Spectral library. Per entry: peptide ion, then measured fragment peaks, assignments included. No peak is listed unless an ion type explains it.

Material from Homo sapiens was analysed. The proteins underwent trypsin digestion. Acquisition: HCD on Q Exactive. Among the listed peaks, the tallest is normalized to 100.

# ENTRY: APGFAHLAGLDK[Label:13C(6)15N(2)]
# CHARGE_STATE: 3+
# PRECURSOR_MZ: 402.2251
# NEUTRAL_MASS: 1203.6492
MZ,I,ion
110.0720,100,immonium H
120.0815,57,immonium F
137.1169,64,y_1-H2O
141.1026,75,a_2
155.1288,55,y_1
169.0978,22,b_2
270.1549,58,y_2
302.1506,19,int(PGF)
373.1882,21,b_4
378.5457,72,y_11+++
381.2236,27,y_7++
383.2363,19,y_3
413.1949,16,int(GFAH)
416.7433,30,y_8++
440.2624,44,y_4
510.2458,55,int(PGFAH)
511.3010,82,y_5
518.7887,77,y_10++
567.3112,21,y_11++
624.3828,55,y_6
761.4398,28,y_7
832.4754,19,y_8
END
Posterior probability: 0.99